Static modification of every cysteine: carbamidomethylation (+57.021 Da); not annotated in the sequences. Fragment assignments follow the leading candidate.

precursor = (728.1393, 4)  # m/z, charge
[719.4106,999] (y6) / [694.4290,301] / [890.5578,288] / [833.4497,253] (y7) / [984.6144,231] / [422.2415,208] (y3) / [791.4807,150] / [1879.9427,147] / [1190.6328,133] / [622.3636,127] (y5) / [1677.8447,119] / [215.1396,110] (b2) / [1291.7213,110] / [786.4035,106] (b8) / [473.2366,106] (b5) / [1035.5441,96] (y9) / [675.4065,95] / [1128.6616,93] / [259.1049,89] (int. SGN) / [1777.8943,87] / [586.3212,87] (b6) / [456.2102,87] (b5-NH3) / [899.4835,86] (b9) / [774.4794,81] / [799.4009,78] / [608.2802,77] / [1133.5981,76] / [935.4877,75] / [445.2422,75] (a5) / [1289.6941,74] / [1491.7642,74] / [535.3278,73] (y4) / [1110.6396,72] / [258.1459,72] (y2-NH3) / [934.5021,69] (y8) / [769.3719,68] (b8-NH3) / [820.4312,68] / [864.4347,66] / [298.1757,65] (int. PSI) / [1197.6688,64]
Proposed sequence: ITSGNLAELIDQQHVVGVTTNPSIFQK
Est. probability: 90%
Molecular formula: C128H209N35O42
Theoretical neutral mass: 2908.5294 Da
Precursor error: -0.5 ppm
Share of listed intensity explained: 52%
Bonds covered: 12 of 26
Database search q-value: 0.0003
Source protein: Transaldolase (tal2, A0ABY3ZE15)
Species: Streptomyces rimosus
Measured neutral mass: 2908.528 Da

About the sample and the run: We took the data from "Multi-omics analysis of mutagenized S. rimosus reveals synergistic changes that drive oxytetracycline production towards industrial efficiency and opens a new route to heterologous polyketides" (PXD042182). Origin (species): Streptomyces rimosus subsp. rimosus. Experimental condition: material: cells. Proteolytic enzyme: trypsin. The mass spectrometer was Q Exactive HF. The software merged each recognised isotope cluster into one peak at charge 1.